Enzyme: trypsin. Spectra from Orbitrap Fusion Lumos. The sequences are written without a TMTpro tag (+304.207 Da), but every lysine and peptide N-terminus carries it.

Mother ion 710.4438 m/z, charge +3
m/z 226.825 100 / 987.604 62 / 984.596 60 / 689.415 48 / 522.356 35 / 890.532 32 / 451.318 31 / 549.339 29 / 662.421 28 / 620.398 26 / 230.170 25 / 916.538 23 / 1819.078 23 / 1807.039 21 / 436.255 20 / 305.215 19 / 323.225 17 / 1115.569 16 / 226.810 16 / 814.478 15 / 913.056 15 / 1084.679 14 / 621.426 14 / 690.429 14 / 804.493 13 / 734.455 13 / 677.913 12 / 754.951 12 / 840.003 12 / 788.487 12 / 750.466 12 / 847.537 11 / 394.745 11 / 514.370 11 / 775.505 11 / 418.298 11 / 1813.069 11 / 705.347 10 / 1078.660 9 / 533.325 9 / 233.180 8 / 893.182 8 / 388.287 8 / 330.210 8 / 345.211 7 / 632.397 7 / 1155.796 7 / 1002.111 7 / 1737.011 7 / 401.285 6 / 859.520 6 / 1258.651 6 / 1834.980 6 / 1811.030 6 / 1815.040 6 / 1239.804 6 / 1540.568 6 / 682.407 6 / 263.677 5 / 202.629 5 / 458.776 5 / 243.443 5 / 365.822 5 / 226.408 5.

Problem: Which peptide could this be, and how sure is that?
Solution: MLILN[Deamidated]GKEVAK (0.99)

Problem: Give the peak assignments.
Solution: {"305.215": "whole tag", "436.255": "b1", "451.318": "y1", "522.356": "y2", "549.339": "b2", "620.398": "y6++", "621.426": "y3", "662.421": "b3", "677.913": "y7++", "690.429": "b7++", "734.455": "y8++", "750.466": "y4", "754.951": "b8++", "775.505": "b4", "804.493": "b9++", "840.003": "b10++", "847.537": "y10++", "890.532": "b5"}